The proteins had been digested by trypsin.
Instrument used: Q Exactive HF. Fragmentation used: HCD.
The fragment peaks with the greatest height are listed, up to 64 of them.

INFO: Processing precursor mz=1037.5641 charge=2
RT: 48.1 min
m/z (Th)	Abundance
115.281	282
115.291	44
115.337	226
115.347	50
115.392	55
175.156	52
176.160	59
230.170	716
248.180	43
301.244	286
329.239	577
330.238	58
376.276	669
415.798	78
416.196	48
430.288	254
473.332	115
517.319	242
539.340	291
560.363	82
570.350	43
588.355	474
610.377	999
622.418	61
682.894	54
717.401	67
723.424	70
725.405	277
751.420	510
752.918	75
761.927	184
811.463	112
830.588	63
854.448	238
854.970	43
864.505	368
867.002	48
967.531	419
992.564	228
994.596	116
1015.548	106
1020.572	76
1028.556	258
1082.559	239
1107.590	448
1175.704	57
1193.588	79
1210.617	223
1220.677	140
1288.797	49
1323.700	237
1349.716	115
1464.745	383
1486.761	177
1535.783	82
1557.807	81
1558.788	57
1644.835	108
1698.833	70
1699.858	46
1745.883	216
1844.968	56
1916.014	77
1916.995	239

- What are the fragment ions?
  y1 +K[+229.1629] (376.276), y2 +Y (539.340), y3 +A (610.377), y4 +D (725.405), y5 +E (854.448), y6 +I (967.531), y7 +D (1082.559), y8 +Q (1210.617), y9 +L (1323.700), y10 +Y (1486.761), y11 +A (1557.807), y12 +S (1644.835), y13 +T (1745.883), b1 +[+229.1629]-V (329.239), b2 +T (430.288), b3 +S (517.319), b4 +A (588.355), b5 +Y (751.420), b6 +L (864.505), b7 +Q (992.564), b8 +D (1107.590), b9 +I (1220.677), b10 +E (1349.716), b11 +D (1464.745), b12 +A (1535.783), b13 +Y (1698.833), y8-NH3 (1193.588), b4-H2O (570.350), a1 (301.244), a4 (560.363), a5 (723.424), p-H2O++ (1028.556), intact tag (230.170)

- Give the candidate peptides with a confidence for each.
  [+229.1629]-VTSAYLQDIEDAYK[+229.1629] - 99%

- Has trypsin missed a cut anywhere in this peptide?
  None present.

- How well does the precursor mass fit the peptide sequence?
  The theoretical value, m/z 1037.5591, yields a relative error of +4.9 ppm.